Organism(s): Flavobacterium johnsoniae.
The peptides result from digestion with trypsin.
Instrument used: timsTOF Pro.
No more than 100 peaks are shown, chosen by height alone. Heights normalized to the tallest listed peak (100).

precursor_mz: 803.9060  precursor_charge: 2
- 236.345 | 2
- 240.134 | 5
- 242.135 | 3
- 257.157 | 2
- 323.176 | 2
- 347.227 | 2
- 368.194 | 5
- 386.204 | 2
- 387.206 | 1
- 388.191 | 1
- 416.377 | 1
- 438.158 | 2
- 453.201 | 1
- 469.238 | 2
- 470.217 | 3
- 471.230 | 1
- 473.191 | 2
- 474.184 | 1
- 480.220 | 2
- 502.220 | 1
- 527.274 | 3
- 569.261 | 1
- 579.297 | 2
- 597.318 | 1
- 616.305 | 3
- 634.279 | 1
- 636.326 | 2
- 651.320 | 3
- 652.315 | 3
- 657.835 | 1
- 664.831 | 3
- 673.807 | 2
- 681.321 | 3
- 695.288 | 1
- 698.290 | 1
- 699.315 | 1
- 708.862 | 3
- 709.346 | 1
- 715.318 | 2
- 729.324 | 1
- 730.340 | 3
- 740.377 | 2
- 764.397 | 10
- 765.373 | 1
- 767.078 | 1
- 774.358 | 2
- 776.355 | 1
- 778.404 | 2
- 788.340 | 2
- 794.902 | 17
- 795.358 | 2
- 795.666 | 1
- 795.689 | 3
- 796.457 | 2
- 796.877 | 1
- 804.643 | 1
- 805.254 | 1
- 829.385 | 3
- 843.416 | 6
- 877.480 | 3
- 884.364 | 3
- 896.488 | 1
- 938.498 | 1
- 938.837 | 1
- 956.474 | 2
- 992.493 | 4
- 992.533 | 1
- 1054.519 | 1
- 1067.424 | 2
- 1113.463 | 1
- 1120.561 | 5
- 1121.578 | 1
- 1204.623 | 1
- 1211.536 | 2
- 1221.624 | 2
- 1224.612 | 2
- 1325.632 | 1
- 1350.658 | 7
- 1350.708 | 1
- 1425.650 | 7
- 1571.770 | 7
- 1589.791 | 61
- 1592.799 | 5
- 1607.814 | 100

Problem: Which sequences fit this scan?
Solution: {"QKETQDLLNSCTVK": "99%"}

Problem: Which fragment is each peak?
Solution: b2-NH3 = 240.134; b2 = 257.157; y3 = 347.227; b3-H2O = 368.194; b3 = 386.204; b4-H2O = 469.238; b4-NH3 = 470.217; internal ETQD = 474.184; b9-NH3^2 = 527.274; b10^2 = 579.297; y6-NH3 = 634.279; y6 = 651.320; b12^2 = 681.321; b6 = 730.340; y7 = 764.397; p-H2O^2 = 794.902; b7 = 843.416; y8 = 877.480; b8-H2O = 938.498; y9 = 992.493; y10 = 1120.561; y11 = 1221.624; y12 = 1350.658

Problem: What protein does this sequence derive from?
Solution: Chemotaxis protein MotB (SAMN05444388_11065, A0A1M5SNU0), residues 30 to 43; number of other genes with the same peptide: 1.

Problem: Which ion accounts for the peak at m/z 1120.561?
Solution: The peak at m/z 1120.561 comes from y10, that is, the last 10 residues (QDLLNSCTVK), charge 1+.

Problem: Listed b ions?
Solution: b2, b3, b6, b7, b10 and b12.

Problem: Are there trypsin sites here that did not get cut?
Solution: Missed after K2; count 1.